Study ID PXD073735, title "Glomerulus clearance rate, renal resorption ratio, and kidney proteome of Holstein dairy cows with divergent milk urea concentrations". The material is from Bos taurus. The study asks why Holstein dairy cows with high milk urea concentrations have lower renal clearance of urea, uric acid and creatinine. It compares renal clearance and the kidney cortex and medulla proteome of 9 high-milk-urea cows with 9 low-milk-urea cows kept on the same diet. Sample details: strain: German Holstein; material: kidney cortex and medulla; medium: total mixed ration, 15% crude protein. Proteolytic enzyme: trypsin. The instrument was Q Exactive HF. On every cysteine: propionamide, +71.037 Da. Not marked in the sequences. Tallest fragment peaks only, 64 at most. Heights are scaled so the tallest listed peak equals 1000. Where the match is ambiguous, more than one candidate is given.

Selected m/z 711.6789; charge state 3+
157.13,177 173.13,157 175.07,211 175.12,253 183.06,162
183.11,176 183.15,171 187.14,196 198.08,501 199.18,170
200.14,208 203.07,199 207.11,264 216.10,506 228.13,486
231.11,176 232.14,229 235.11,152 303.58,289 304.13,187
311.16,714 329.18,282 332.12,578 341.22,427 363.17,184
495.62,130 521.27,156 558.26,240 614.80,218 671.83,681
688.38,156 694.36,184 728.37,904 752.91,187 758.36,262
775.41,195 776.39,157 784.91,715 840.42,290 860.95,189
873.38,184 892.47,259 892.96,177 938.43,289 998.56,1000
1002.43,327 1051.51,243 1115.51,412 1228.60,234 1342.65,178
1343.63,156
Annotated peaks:
  758.36 y6
  873.38 y7
  1002.43 y8
  1115.51 y9
  558.26 y9++
  1228.60 y10
  614.80 y10++
  1342.65 y11
  671.83 y11++
  728.37 y12++
  784.91 y13++
  892.47 y15++
  203.07 b2
  694.36 y6-CH4SO
  938.43 y8-CH4SO
  1051.51 y9-CH4SO
  752.91 y13-CH4SO++
  776.39 y13-NH3++
  840.42 y14-NH3++
  332.12 b3-H2O
  175.07 a2
  200.14 internal-IN-CO
  207.11 internal-SF-CO
  216.10 internal-SQ
  228.13 internal-IN
  235.11 internal-SF
  329.18 internal-SQL
  341.22 internal-LIN
  363.17 internal-FSQ
Sequence: DSFSQLINLLEDHEAVRM(+15.99), probability 99%
Elemental formula: C91H145N25O32S
Precursor mass error: -2.8 ppm
Intensity explained: 62%
Source protein: ADP-ribosylation factor-like protein 15 (ARL15, Q5EA19)
Location: 185-202
Order not shown by the fragments: D1-S2, S4-Q5, H13-M18